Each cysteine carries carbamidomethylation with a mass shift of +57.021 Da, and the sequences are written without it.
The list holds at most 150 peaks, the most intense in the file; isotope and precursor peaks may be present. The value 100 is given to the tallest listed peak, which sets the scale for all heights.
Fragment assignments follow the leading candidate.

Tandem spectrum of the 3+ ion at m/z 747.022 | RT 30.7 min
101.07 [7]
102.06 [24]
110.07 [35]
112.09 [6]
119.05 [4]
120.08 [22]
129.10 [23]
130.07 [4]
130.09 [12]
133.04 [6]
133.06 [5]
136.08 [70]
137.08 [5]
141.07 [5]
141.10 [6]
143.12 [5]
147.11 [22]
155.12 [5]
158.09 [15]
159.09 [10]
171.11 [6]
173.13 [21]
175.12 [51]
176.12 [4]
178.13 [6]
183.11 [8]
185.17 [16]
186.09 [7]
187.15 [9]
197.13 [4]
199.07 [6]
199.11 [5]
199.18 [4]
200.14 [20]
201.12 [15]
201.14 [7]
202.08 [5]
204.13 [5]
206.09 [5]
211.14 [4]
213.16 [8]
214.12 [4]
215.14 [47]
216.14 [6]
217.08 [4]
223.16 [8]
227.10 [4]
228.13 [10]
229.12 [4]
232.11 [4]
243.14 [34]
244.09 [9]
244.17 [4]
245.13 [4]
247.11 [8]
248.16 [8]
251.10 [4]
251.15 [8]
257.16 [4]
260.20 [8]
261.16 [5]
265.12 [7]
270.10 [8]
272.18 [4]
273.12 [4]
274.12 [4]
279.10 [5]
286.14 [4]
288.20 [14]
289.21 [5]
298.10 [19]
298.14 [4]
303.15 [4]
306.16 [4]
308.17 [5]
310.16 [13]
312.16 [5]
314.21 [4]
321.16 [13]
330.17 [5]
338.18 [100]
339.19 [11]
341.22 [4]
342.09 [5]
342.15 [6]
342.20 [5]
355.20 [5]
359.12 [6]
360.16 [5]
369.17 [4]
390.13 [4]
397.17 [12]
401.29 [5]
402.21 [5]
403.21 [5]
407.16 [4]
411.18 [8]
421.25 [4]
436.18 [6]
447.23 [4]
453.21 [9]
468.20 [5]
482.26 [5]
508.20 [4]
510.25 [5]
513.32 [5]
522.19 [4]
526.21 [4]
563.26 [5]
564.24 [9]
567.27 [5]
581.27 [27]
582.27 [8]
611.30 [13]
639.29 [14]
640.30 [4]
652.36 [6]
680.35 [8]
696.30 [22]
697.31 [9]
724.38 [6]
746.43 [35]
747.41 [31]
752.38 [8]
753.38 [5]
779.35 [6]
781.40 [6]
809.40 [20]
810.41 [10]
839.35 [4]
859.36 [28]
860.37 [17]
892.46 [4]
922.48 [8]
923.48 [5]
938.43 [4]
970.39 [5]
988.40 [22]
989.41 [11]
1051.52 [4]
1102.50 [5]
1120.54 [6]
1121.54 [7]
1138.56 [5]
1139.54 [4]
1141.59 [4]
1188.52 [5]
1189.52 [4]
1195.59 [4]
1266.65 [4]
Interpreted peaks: y1 +R (175.12), y2 +Y (338.18), y3 +D (453.21), y4 +Q (581.27), y5 +D (696.30), y6 +Y (859.36), y7 +E (988.40), y9 +SL (1188.52), b2 +LE (243.14), b3 +V (342.20), b5 +CH (639.29), b6 +L (752.38), b7 +G (809.40), b8 +L (922.48), b9 +E (1051.52), b10 +S (1138.56), y1-NH3 (158.09), y2-NH3 (321.16), y3-NH3 (436.18), y4-H2O (563.26), y4-NH3 (564.24), y7-H2O (970.39), b10-H2O (1120.54), a2 (215.14), a3 (314.21), a5 (611.30), a6 (724.38), a7 (781.40), int LG-CO (143.12), int LG (171.11), int SL-CO (173.13), int SL-H2O (183.11), int ES-H2O (199.07), int SL (201.12), int ES (217.08), int HL-CO (223.16), int EV (229.12), int DQ (244.09), int YD-CO (251.10), int HL (251.15), int CH-CO (270.10), int YD (279.10), int CH (298.10), int HLG (308.17), int LES-H2O (312.16), int LES (330.17), int DQD (359.12), int VCH (397.17), int YDQ (407.16), int CHL (411.18), int VCHL (510.25), int YDQD (522.19), int EVCH (526.21), imm Q (101.07), imm E (102.06), imm H (110.07), imm R-NH3 (112.09), imm C(cam) (133.04), imm Y (136.08), imm Y isotope (137.08), y1 isotope (176.12), a2 isotope (216.14), y2 isotope (339.19), y4 isotope (582.27), b5 isotope (640.30), y5 isotope (697.31), b6 isotope (753.38), b7 isotope (810.41), y6 isotope (860.37), b8 isotope (923.48), y7 isotope (989.41), b10-H2O isotope (1121.54), y9 isotope (1189.52)
Best candidate: LEVCHLGLESLEYDQDYR (0.99)
Formula: C97H147N25O34S
Monoisotopic mass: 2238.0263 Da
Explained intensity: 63%
Backbone bonds with an ion: 15 of 17
Neutral mass: 2238.044 Da
Residues whose order the peaks leave open: L1-E2, C4-H5

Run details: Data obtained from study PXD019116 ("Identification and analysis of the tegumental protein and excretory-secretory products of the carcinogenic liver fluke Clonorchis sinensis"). Species listed for the study: Rattus norvegicus and Clonorchis sinensis. Experimental condition: time: adult stage. Digestion: trypsin. Spectra were acquired on LTQ Orbitrap Elite.